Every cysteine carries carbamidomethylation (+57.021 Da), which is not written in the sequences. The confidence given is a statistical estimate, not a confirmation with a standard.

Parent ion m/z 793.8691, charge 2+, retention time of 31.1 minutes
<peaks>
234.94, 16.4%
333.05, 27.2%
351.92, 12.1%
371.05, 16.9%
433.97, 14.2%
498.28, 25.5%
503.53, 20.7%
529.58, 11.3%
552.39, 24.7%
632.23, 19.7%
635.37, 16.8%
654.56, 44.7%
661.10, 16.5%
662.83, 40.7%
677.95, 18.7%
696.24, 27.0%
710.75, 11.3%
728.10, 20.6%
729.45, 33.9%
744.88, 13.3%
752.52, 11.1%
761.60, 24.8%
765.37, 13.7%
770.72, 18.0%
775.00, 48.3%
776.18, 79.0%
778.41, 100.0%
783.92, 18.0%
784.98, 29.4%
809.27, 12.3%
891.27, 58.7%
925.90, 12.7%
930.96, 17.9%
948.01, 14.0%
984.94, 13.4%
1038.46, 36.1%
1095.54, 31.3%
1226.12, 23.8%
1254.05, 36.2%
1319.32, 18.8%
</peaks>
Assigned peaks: 333.05 -> y3 +TGR; 778.41 -> y7; 891.27 -> y8 +I; 1038.46 -> y9 +F; 1095.54 -> y10 +G; 662.83 -> y12++ +ND; 696.24 -> b6; 809.27 -> b7 +I; 234.94 -> a2; 784.98 -> p-H2O++
Putative peptide: YVNDGFIDCGITGR - confident
Modifications: only the fixed ones
Formula: C68H103N19O23S
Theoretical neutral mass: 1585.7195 Da
Explained intensity: 36%
Bonds covered: 6 of 13
Protein's organism: Akkermansia muciniphila
Observed mass: 1585.724 Da

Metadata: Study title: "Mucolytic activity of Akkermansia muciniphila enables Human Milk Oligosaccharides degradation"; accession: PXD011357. The analysed material came from Akkermansia muciniphila ATCC BAA-835. Conditions of this sample: strain: Muc T (ATCC BAA-835); material: cells; genotype: wild type; medium: basal medium with 0.5% purified mucin; time: 15 h. Peptides were produced with trypsin as the protease. The fragmentation method was CID, and the measurements were made on LTQ Orbitrap. MS2 resolution: low (0.5 m/z tolerance).